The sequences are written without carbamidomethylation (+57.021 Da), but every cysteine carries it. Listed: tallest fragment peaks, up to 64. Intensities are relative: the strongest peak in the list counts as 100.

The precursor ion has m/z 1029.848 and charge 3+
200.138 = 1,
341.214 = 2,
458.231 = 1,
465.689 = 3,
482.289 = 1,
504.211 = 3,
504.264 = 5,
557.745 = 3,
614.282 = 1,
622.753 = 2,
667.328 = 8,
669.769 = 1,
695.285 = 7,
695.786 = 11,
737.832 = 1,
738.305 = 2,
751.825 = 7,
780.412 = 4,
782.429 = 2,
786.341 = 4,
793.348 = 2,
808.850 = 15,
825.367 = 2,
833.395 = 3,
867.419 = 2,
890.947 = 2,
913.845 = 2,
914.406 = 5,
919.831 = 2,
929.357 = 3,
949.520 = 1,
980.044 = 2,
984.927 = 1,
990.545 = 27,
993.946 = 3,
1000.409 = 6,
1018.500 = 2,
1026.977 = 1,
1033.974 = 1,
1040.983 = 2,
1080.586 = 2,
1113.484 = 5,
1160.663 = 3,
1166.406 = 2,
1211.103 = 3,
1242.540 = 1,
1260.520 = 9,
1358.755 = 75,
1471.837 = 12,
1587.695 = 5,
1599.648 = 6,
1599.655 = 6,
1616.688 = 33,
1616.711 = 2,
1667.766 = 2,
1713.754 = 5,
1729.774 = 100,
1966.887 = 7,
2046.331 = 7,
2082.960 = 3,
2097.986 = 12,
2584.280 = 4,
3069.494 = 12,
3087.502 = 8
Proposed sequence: HLEGM[Oxidation]SEEAIM[Oxidation]ELNLPTGIPILYELDK
Reliability: 0.99
Modified residues: oxidation on M5 and oxidation on M11
Chemical formula: C136H219N31O46S2
Backbone bonds with an ion: 13 of 26
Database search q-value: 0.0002
Measured neutral mass: 3086.522 Da
Matched peaks: 504.264 y4, 667.328 y5, 780.412 y6, 990.545 y8, 1160.663 y10, 1358.755 y12, 1471.837 y13, 929.357 b8, 1000.409 b9, 1113.484 b10, 1260.520 b11, 695.285 b12^2, 751.825 b13^2, 1616.688 b14, 808.850 b14^2, 1729.774 b15, 2097.986 b19, 1211.103 b22^2, 2584.280 b23, 1599.655 b14-NH3, 1966.887 b18-H2O, 1040.983 b19-NH3^2, 3087.502 p, 504.211 int(M[Oxidation]ELN), 695.786 b12^2 isotope

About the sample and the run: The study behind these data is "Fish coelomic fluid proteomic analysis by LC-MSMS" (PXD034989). Proteins were cut into peptides with trypsin. The experiment used timsTOF Pro as its mass spectrometer.